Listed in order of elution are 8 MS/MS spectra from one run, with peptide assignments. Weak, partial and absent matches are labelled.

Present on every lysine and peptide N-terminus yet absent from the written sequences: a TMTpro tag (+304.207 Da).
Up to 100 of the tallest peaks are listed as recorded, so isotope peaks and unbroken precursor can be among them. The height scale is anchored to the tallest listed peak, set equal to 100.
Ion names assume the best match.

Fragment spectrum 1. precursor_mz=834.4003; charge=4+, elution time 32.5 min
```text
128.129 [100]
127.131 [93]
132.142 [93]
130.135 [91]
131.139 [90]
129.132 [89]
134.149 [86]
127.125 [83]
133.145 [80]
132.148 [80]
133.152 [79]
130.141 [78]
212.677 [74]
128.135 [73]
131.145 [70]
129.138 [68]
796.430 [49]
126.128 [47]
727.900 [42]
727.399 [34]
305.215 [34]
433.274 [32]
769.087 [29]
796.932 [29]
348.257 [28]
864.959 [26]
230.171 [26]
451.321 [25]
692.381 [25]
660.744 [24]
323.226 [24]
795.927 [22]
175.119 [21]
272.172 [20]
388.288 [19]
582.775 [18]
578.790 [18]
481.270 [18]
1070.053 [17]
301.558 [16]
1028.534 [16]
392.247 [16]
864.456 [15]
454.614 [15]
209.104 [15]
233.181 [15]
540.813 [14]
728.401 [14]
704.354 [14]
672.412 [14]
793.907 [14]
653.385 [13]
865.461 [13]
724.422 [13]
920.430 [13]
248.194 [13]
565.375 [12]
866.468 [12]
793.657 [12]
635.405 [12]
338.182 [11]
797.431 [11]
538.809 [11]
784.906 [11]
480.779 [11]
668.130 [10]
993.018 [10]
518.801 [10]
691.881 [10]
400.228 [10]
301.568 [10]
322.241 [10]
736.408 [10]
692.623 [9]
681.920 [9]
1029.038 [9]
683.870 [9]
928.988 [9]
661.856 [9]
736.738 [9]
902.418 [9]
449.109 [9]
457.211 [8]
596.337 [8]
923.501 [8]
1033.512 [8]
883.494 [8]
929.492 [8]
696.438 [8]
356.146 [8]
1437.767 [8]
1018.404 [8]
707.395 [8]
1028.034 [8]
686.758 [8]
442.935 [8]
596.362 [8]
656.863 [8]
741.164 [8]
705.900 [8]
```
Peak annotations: y1 +R 175.119, y2 +P 272.172, y5 +PAR 596.362, y6 +G 653.385, y7 +A 724.422, y15²⁺ 691.881, y16²⁺ +A 727.399, y17²⁺ +H 795.927, y18²⁺ +H 864.456, y21²⁺ +AQQ 1028.034, b1 +Q 433.274, b6 1018.404, y7-NH3 707.395, b4-H3PO4 704.354, b6-H3PO4 920.430, b7-H3PO4 1033.512, tag ion 305.215, reporter 126.128, reporter 127.125, reporter 127.131, reporter 128.129, reporter 128.135, reporter 129.132, reporter 129.138, reporter 130.135, reporter 130.141, reporter 131.139, reporter 131.145, reporter 132.142, reporter 132.148, reporter 133.145, reporter 133.152, reporter 134.149, y15²⁺ M+1 692.381, y16²⁺ M+1 727.900, y16²⁺ M+2 728.401, y17²⁺ M+1 796.430, y17²⁺ M+2 796.932, y17²⁺ M+3 797.431, y18²⁺ M+1 864.959, y18²⁺ M+2 865.461, y21²⁺ M+1 1028.534, y21²⁺ M+2 1029.038
Assignment: QSS(+79.97)DSELM(+15.99)AQQHHAASTGLASAAGPARPR as its M+2 isotope
Confidence: 0.75
Next best: QSSDS(+79.97)ELM(+15.99)AQQHHAASTGLASAAGPARPR as its M+2 isotope (0.15)
The doubt is over which residue is modified.

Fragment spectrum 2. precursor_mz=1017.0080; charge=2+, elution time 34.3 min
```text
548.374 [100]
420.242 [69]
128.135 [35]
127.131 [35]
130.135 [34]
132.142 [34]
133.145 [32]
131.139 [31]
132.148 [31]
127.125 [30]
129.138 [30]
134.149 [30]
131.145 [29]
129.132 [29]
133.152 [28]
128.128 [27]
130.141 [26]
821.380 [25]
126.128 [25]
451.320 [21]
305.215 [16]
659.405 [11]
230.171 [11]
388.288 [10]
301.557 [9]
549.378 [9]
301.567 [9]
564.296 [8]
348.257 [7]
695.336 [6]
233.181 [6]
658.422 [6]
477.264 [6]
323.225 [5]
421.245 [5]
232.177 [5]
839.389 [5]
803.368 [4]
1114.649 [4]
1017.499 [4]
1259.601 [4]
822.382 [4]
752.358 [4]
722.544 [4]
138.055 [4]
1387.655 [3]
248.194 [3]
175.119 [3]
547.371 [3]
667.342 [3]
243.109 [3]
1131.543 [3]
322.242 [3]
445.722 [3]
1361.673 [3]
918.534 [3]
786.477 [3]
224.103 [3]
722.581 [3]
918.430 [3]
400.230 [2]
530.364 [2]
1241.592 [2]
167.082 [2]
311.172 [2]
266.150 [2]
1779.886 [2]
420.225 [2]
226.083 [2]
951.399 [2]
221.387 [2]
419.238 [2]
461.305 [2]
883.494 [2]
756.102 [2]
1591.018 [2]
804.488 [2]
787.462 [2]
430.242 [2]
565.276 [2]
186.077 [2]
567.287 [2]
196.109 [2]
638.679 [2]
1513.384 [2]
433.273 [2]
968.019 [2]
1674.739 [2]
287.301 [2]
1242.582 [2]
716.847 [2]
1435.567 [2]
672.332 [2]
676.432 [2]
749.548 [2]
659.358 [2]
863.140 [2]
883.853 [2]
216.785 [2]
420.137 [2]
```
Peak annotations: y1 +K 451.320, y2 +P 548.374, y3 +Q 676.432, y4 +Q 804.488, y5 +N 918.534, y7 +PV 1114.649, b1 +N(+0.98) 420.242, b2 +G 477.264, y2-H2O 530.364, y3-H2O 658.422, y3-NH3 659.405, y4-H2O 786.477, y4-NH3 787.462, b6-H3PO4 821.380, b7-H3PO4 918.430, b9-H3PO4 1131.543, b10-H3PO4 1259.601, b11-H3PO4 1387.655, precursor-H3PO4²⁺ 968.019, NQ internal 243.109, PVN internal 311.172, PVNQQ internal 567.287, tag ion 305.215, reporter 126.128, reporter 127.125, reporter 127.131, reporter 128.128, reporter 128.135, reporter 129.132, reporter 129.138, reporter 130.135, reporter 130.141, reporter 131.139, reporter 131.145, reporter 132.142, reporter 132.148, reporter 133.145, reporter 133.152, reporter 134.149, b1 M+1 421.245, y2 M+1 549.378, b6-H3PO4 M+1 822.382
Assignment: N(+0.98)GS(+79.97)MGSPVNQQPK
Confidence: 0.75

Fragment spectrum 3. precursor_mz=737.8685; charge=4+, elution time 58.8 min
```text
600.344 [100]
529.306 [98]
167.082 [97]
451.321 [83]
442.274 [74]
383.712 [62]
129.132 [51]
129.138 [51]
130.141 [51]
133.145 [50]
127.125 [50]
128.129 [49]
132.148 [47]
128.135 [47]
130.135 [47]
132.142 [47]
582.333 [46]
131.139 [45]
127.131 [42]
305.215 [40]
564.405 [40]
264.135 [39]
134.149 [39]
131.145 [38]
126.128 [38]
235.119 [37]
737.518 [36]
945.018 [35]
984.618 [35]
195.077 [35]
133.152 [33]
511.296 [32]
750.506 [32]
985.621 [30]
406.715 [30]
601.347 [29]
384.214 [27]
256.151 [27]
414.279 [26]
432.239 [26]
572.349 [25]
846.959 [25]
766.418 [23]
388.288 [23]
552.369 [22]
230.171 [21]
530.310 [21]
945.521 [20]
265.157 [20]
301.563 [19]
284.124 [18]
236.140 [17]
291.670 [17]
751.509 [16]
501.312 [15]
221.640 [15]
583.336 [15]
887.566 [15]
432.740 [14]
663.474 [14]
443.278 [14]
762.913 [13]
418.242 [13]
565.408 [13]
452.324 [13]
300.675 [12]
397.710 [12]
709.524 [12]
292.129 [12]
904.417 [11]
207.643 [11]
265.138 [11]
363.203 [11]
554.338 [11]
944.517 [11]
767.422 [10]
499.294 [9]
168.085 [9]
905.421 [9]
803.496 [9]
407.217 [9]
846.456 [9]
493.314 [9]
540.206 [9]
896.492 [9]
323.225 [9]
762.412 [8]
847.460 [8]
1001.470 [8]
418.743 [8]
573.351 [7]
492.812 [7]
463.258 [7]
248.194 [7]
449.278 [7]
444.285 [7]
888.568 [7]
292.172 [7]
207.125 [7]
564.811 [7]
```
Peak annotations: y1 +K 451.321, y2 +T 552.369, b1 +H 442.274, b1²⁺ 221.640, b2 +S 529.306, b2²⁺ 265.157, b5²⁺ +PGE 406.715, b6²⁺ +I 463.258, b2-H2O 511.296, b2-H2O²⁺ 256.151, b5-H2O²⁺ 397.710, a1 414.279, a2 501.312, PGE internal 284.124, tag ion 305.215, reporter 126.128, reporter 127.125, reporter 127.131, reporter 128.129, reporter 128.135, reporter 129.132, reporter 129.138, reporter 130.135, reporter 130.141, reporter 131.139, reporter 131.145, reporter 132.142, reporter 132.148, reporter 133.145, reporter 133.152, reporter 134.149, b5²⁺ M+1 407.217, b1 M+1 443.278, b1 M+2 444.285, y1 M+1 452.324, b2 M+1 530.310
Assignment: HSPGEIT(+79.97)GPGGHFM(+15.99)TSDSSLTK as its M+1 isotope
Confidence: 0.50

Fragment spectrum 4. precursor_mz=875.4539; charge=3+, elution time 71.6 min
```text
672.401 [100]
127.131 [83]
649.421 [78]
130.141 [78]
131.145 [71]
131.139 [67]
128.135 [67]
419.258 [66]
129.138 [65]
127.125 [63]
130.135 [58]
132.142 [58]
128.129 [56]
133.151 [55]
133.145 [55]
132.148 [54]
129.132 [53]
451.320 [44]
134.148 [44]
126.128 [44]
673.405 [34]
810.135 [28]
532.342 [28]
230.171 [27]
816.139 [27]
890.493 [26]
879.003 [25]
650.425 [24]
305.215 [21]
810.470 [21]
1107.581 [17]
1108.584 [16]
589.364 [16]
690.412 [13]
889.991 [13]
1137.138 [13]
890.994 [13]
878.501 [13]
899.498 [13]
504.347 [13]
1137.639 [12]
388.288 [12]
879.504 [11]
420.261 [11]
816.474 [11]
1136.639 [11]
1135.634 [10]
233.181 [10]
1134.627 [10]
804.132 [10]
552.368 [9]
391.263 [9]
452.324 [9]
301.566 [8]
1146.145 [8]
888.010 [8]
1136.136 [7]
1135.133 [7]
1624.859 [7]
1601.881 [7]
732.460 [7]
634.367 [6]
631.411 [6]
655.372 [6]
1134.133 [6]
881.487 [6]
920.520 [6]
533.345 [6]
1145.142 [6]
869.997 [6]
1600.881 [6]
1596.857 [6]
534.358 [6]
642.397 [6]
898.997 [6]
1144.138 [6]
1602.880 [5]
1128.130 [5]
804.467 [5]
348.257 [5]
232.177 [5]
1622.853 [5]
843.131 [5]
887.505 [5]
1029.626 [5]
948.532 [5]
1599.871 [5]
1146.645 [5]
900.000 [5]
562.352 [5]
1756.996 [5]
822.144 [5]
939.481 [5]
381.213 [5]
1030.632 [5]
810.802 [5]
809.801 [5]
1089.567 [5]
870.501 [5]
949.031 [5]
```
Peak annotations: y1 +K 451.320, y2 +T 552.368, y3 +P 649.421, b1 +N 419.258, b2 +L 532.342, b3 +G 589.364, y2-H2O 534.358, y3-H2O 631.411, y4-H3PO4 732.460, y7-H3PO4 1029.626, y14-H3PO4²⁺ 878.501, b4-H3PO4 672.401, a1 391.263, a2 504.347, tag ion 305.215, reporter 126.128, reporter 127.125, reporter 127.131, reporter 128.129, reporter 128.135, reporter 129.132, reporter 129.138, reporter 130.135, reporter 130.141, reporter 131.139, reporter 131.145, reporter 132.142, reporter 132.148, reporter 133.145, reporter 133.151, reporter 134.148, b1 M+1 420.261, y1 M+1 452.324, b2 M+1 533.345, y3 M+1 650.425, b4-H3PO4 M+1 673.405, y14-H3PO4²⁺ M+1 879.003, y14-H3PO4²⁺ M+2 879.504, y7-H3PO4 M+1 1030.632
Assignment: NLGT(+79.97)PTSSTPRPSIT(+79.97)PTK as its M+1 isotope
Confidence: 0.20
Next best: NLGTPTSST(+79.97)PRPSIT(+79.97)PTK as its M+1 isotope (0.15); NLGTPTS(+79.97)STPRPSIT(+79.97)PTK as its M+1 isotope (0.10); NLGT(+79.97)PTSSTPRPS(+79.97)ITPTK as its M+1 isotope (0.10)
The doubt is over which residue is modified.

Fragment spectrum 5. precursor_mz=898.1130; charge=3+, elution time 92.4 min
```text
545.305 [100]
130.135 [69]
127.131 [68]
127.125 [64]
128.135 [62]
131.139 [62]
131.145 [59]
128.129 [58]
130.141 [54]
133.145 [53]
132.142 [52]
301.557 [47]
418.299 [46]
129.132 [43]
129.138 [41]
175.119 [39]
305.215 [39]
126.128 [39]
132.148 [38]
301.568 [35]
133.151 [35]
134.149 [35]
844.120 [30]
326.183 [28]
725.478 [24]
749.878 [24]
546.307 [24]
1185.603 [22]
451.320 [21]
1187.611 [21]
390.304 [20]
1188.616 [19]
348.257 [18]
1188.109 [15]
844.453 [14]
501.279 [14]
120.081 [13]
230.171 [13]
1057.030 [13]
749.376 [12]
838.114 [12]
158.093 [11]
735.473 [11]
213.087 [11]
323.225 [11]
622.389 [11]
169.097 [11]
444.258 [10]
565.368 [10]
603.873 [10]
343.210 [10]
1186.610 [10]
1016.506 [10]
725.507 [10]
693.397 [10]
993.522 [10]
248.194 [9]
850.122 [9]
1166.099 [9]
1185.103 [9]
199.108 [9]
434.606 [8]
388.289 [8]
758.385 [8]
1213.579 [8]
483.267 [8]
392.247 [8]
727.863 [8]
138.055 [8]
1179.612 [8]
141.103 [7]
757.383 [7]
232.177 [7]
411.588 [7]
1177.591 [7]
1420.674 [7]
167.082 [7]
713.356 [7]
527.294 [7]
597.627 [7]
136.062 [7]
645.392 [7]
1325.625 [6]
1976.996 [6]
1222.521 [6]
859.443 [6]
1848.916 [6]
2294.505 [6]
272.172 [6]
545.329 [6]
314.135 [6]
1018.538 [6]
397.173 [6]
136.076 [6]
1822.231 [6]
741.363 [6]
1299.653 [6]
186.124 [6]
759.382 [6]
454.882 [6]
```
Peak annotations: y1 +R 175.119, y3 +PA 343.210, y4 +T 444.258, y5 +T 545.305, y7 +PD 757.383, y10 +GTT 1016.506, b1 +I 418.299, b2 +F 565.368, b3 +G 622.389, b4 +L 735.473, y1-NH3 158.093, y3-NH3 326.183, y5-H2O 527.294, y12-H3PO4 1213.579, y14-H3PO4²⁺ 749.376, a1 390.304, TPD internal 314.135, imm F 120.081, tag ion 305.215, reporter 126.128, reporter 127.125, reporter 127.131, reporter 128.129, reporter 128.135, reporter 129.132, reporter 129.138, reporter 130.135, reporter 130.141, reporter 131.139, reporter 131.145, reporter 132.142, reporter 132.148, reporter 133.145, reporter 133.151, reporter 134.149, y5 M+1 546.307, y14-H3PO4²⁺ M+1 749.878, y7 M+1 758.385, y7 M+2 759.382
Assignment: IFGLM(+15.99)VDRQS(+79.97)QGTTPDTTPAR as its M+1 isotope
Confidence: 0.65
Next best: IFGLM(+15.99)VDRQSQGT(+79.97)TPDTTPAR as its M+1 isotope (0.25)
The doubt is over which residue is modified.

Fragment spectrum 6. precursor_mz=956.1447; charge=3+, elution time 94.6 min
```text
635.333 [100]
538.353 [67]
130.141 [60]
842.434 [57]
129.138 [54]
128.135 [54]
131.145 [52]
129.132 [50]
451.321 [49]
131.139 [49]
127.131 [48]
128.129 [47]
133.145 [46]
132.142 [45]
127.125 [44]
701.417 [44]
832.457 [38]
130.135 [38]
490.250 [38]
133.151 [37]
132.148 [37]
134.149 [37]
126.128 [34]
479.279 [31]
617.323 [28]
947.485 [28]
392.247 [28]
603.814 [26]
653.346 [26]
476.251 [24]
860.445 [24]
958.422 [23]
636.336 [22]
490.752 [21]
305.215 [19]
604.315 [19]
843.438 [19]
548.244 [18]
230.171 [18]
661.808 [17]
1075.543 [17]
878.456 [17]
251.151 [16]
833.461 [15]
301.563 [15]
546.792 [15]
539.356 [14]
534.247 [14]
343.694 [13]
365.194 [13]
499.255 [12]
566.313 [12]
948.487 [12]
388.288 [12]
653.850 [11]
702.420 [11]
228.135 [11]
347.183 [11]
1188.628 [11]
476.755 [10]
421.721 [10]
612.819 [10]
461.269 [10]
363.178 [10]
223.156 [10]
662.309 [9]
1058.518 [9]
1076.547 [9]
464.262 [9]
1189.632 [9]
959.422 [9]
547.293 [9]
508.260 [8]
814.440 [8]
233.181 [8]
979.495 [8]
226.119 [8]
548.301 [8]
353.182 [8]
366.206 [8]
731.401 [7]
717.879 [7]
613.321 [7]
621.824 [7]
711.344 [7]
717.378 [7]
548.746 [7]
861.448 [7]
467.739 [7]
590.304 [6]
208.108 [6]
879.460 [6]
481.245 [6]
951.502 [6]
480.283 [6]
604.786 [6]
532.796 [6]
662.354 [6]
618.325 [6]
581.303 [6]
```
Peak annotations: y1 +K 451.321, y2 +S 538.353, y3 +Y 701.417, y4 +M 832.457, y5 +D 947.485, y6 +Q 1075.543, y7 +L 1188.628, b1 +S 392.247, b2 +S 479.279, b3 +S 566.313, b6 +S(+79.97)PQ 958.422, b7²⁺ +H 548.244, b8²⁺ +L 604.786, b9²⁺ +N 661.808, b10²⁺ +V 711.344, y4-H2O 814.440, y6-NH3 1058.518, b2-H2O 461.269, b4-H3PO4 635.333, b6-H3PO4 860.445, b7-H3PO4²⁺ 499.255, b9-H3PO4²⁺ 612.819, b10-H3PO4²⁺ 662.354, HL-CO internal 223.156, PQ internal 226.119, LN internal 228.135, HL internal 251.151, PQH internal 363.178, HLN internal 365.194, HLNV internal 464.262, PQHLN internal 590.304, tag ion 305.215, reporter 126.128, reporter 127.125, reporter 127.131, reporter 128.129, reporter 128.135, reporter 129.132, reporter 129.138, reporter 130.135, reporter 130.141, reporter 131.139, reporter 131.145, reporter 132.142, reporter 132.148, reporter 133.145, reporter 133.151, reporter 134.149, b2 M+1 480.283, y2 M+1 539.356, b7²⁺ M+1 548.746, b9-H3PO4²⁺ M+1 613.321, b4-H3PO4 M+1 636.336, b9²⁺ M+1 662.309, y3 M+1 702.420, y4 M+1 833.461, b6-H3PO4 M+1 861.448, y5 M+1 948.487, b6 M+1 959.422, y6 M+1 1076.547, y7 M+1 1189.632
Assignment: SSSS(+79.97)PQHLNVQQLQDMYSK as its M+1 isotope
Confidence: 0.98
Modified residues: phosphorylation on S4 | Chemical formula: C107[13C]14H196N29[15N]4O42PS | Share of listed intensity explained: 74% | Bonds covered: 15 of 18 | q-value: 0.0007

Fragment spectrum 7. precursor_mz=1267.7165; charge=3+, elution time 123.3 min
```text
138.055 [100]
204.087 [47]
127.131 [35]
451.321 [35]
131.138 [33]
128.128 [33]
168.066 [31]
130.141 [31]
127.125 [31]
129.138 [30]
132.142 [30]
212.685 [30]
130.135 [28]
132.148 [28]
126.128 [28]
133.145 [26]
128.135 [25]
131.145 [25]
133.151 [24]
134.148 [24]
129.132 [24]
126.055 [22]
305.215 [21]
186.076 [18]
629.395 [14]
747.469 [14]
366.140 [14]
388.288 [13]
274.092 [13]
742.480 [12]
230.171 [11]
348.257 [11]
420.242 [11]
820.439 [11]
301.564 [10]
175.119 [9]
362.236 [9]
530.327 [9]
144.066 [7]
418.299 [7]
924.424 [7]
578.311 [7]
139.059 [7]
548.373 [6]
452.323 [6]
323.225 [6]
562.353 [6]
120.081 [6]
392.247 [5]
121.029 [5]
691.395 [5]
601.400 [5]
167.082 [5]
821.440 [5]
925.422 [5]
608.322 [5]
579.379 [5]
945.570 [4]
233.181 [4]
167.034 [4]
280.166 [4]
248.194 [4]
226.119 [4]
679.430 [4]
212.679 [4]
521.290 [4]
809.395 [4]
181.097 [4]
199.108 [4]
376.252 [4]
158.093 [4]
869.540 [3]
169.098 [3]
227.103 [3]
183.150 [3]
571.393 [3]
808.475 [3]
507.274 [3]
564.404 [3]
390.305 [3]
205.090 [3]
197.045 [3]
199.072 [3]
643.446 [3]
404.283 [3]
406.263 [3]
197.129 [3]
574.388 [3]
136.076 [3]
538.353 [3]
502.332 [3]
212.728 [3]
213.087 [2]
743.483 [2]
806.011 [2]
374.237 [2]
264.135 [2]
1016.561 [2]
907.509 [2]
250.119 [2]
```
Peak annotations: y1 +K 451.321, y2 +Q 579.379, y4 +PA 747.469, y4²⁺ 374.237, y6 +PT 945.570, b1 +G 362.236, b3 +PA 530.327, b4 +V 629.395, b5 +L 742.480, b10²⁺ 806.011, y2-NH3 562.353, a3 502.332, a4 601.400, imm F 120.081, tag ion 305.215, reporter 126.128, reporter 127.125, reporter 127.131, reporter 128.128, reporter 128.135, reporter 129.132, reporter 129.138, reporter 130.135, reporter 130.141, reporter 131.138, reporter 131.145, reporter 132.142, reporter 132.148, reporter 133.145, reporter 133.151, reporter 134.148, y1 M+1 452.323, b5 M+1 743.483
Assignment: GPAVLPEPLKPQAAFPQQPS(+79.97)LPTPAQK as its M+1 isotope
Confidence: 0.75
Next best: GPAVLPEPLKPQAAFPQQPSLPT(+79.97)PAQK as its M+1 isotope (0.05)
The doubt is over which residue is modified.

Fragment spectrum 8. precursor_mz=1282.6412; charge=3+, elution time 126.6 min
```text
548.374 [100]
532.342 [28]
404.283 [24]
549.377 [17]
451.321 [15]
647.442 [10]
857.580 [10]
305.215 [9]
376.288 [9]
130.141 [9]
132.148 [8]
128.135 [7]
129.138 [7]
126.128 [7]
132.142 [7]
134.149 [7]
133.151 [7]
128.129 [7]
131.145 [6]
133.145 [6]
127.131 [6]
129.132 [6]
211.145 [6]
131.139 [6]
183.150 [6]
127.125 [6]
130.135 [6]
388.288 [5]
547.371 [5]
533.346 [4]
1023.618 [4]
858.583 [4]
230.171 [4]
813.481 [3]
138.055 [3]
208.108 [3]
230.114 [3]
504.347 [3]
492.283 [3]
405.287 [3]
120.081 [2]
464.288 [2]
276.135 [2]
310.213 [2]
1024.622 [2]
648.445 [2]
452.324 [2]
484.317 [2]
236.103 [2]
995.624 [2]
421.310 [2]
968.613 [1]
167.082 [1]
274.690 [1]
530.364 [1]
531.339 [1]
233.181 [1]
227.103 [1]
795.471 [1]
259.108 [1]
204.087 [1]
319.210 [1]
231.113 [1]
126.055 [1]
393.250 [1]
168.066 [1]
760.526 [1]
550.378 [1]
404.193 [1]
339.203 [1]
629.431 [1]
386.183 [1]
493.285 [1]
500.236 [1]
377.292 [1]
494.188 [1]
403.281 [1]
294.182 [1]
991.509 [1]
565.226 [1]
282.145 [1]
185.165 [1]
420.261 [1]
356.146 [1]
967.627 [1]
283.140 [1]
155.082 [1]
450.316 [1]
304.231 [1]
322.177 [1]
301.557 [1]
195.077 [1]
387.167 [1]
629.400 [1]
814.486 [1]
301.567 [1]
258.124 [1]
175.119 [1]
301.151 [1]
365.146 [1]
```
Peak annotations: y1 +K 451.321, y2 +P 548.374, y2²⁺ 274.690, y3 +V 647.442, y4 +I 760.526, y5 +P 857.580, b1 +V 404.283, b2 +Q 532.342, b3 +P 629.400, b5 +PS 813.481, b7 +PL 1023.618, y2-H2O 530.364, y3-H2O 629.431, y6-NH3 968.613, b5-H2O 795.471, a1 376.288, a2 504.347, a7 995.624, PL-CO internal 183.150, PL internal 211.145, PE internal 227.103, TQ internal 230.114, QF internal 276.135, PPS internal 282.145, ATQ-H2O internal 283.140, ATQ internal 301.151, PIV internal 310.213, QPI internal 339.203, PEE internal 356.146, QFQ internal 404.193, PPSPL internal 492.283, imm F 120.081, tag ion 305.215, reporter 126.128, reporter 127.125, reporter 127.131, reporter 128.129, reporter 128.135, reporter 129.132, reporter 129.138, reporter 130.135, reporter 130.141, reporter 131.139, reporter 131.145, reporter 132.142, reporter 132.148, reporter 133.145, reporter 133.151, reporter 134.149, a1 M+1 377.292, b1 M+1 405.287, y1 M+1 452.324, PPSPL internal M+1 493.285, b2 M+1 533.346, y2 M+1 549.377, y2 M+2 550.378, y3 M+1 648.445, b5 M+1 814.486, y5 M+1 858.583, b7 M+1 1024.622
Assignment: VQPPSPLPS(+79.97)SIDSNSS(+79.97)PEEATQFQPIVPK as its M+1 isotope
Confidence: 0.15
Next best: VQPPSPLPSS(+79.97)IDSNSS(+79.97)PEEATQFQPIVPK as its M+1 isotope (0.15); VQPPSPLPSSIDS(+79.97)NSS(+79.97)PEEATQFQPIVPK as its M+1 isotope (0.10); VQPPSPLPSSIDSNSS(+79.97)PEEAT(+79.97)QFQPIVPK as its M+1 isotope (0.10)
The doubt is over which residue is modified.

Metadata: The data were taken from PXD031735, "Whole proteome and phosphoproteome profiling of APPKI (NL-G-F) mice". The sample originates from Mus musculus. Brains lysed, digested, labeled with 16 TMT tags and pooled; basic pH RP fractionation, 95% phosphopeptide enrichment and 5% whole proteome; nano-LC 2.5 h (proteome) or 4 h (phospho) gradient on Q Exactive HF. Experimental condition: material: brain. Proteins were subjected to digestion with trypsin. The fragmentation method was HCD, and the measurements were made on Q Exactive HF.